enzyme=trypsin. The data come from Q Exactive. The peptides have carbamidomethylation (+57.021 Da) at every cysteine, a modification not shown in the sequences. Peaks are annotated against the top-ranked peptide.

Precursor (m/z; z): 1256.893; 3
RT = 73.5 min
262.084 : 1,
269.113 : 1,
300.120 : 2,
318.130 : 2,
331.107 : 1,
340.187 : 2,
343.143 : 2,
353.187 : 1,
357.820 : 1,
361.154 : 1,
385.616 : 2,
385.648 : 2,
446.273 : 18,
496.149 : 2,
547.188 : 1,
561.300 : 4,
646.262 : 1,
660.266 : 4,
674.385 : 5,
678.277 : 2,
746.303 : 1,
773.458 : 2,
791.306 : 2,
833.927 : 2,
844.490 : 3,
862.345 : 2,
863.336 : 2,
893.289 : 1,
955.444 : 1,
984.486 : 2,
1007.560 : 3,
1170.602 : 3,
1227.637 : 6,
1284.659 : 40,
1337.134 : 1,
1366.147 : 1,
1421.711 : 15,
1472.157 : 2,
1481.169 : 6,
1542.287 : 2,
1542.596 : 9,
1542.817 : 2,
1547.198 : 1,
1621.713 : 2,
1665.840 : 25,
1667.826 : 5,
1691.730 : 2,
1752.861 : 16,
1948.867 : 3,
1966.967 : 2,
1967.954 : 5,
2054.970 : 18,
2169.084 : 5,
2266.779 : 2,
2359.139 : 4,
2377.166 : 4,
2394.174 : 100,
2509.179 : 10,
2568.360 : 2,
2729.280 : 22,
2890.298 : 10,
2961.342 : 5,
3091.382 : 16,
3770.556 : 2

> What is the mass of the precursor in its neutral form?
The m/z less the proton mass (1.00728), all multiplied by 3, is 3767.657 Da.

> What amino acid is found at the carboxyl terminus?
Arginine (R).

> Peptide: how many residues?
Residues: 34.

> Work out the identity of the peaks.
internal TC: 262.08
b(3)-H2O: 300.12
b(3): 318.13
internal PEL: 340.19
internal CSL-H2O: 343.14
internal CSL: 361.15
y(4): 446.27
internal CGYD: 496.15
b(5)-H2O: 547.19
y(5): 561.30
b(6)-H2O: 660.27
y(6): 674.39
b(6): 678.28
y(7): 773.46
b(7)-H2O: 791.31
y(8): 844.49
b(8)-H2O: 862.35
y(18)++: 984.49
y(9): 1007.56
y(10): 1170.60
y(11): 1227.64
y(12): 1284.66
y(13): 1421.71
y(27)-NH3++: 1472.16
y(15): 1665.84
y(16): 1752.86
y(18): 1967.95
y(19): 2054.97
y(22)-NH3: 2377.17
y(22): 2394.17
y(23): 2509.18
y(25): 2729.28
y(28): 3091.38

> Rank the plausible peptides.
TDTCSLMACGYDPELSSQSPFHGGYYAVLDSIAR
Confidence: confident